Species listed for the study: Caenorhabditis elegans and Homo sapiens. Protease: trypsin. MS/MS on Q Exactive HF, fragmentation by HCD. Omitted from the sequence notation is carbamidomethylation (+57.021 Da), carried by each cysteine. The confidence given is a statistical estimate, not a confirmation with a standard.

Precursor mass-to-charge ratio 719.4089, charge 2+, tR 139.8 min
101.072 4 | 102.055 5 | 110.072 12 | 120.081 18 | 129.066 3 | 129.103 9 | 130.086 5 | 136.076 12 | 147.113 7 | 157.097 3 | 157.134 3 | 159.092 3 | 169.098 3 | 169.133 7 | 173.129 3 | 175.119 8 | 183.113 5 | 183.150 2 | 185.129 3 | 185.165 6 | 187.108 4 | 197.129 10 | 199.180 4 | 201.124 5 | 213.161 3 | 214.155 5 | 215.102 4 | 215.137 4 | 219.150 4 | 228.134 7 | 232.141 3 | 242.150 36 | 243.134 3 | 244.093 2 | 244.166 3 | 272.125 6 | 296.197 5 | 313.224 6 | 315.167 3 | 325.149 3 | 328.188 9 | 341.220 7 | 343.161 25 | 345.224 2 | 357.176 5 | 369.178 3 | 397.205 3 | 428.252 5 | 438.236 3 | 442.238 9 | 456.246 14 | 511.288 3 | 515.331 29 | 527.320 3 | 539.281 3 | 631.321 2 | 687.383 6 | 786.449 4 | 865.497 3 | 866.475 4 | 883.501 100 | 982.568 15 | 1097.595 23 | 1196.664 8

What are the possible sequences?
GAIVDVPVGDGLLGR, very high

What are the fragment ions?
mz,ion
883.501,y9
242.150,b3
515.331,y5
343.161,internal GDGL
1097.595,y11
982.568,y10
456.246,b5
197.129,internal VP
328.188,internal IVD
129.103,internal VG-28
175.119,y1
1196.664,y12
341.220,b4
169.133,internal VP-28
687.383,y7
313.224,a4
272.125,internal VGD
185.165,internal IV-28
428.252,a5
296.197,internal VPV
214.155,a3
101.072,a2
215.102,internal VD
866.475,y9-17
187.108,internal VD-28
786.449,y8
369.178,internal PVGD
865.497,y9-18
232.141,y2
438.236,b5-18
539.281,internal PVGDGL
129.066,b2
213.161,internal IV
185.129,internal AI
157.134,internal AI-28
157.097,internal VG
345.224,y3

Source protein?
ATP synthase subunit alpha, mitochondrial (atp-1, Q9XXK1, Caenorhabditis elegans), residues 120 to 134.

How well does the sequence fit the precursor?
m/z (calc) = 719.4066; error = +3.1 ppm.

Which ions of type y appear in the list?
y1, y2, y3, y5, y7, y8, y9, y10, y11 and y12.

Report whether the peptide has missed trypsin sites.
The peptide contains none.